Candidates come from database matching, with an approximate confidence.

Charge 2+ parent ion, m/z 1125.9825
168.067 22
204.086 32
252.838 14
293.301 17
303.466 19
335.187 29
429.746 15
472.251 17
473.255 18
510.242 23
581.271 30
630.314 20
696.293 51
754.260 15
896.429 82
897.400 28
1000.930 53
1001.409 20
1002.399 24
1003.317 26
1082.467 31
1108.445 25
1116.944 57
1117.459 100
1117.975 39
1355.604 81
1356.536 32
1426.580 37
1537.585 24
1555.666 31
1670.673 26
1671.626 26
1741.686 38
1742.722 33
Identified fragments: 335.187 (y3 +STK); 472.251 (y4 +H); 630.314 (y6 +GT); 896.429 (y8 +HE); 1082.467 (y10 +AD); 1355.604 (y13 +GSE); 1555.666 (y15 +EA); 1670.673 (y16 +D); 1741.686 (y17 +A); 1000.930 (y19^2+ +KM); 510.242 (b4); 581.271 (b5 +A); 696.293 (b6 +D); 1002.399 (b19^2+); 1117.459 (p-NH3^2+)
ID: SYKMADEAGSEADHEGTHSTK (99%)
PTMs: none
Mass error: +0.4 ppm
Matched intensity: 56%
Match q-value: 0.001
Protein match: Fibrinogen alpha chain (FGA, P02671)
Organism: Homo sapiens
Observed mass: 2249.950 Da

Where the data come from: Sample species: Homo sapiens. Conditions of this sample: material: blood serum; clinical group: healthy; extract: endogenous peptides (below 10 kDa ultrafiltrate, C18 desalted). No enzymatic digestion preceded the measurement of these peptides. Note that the instrument was Q Exactive HF.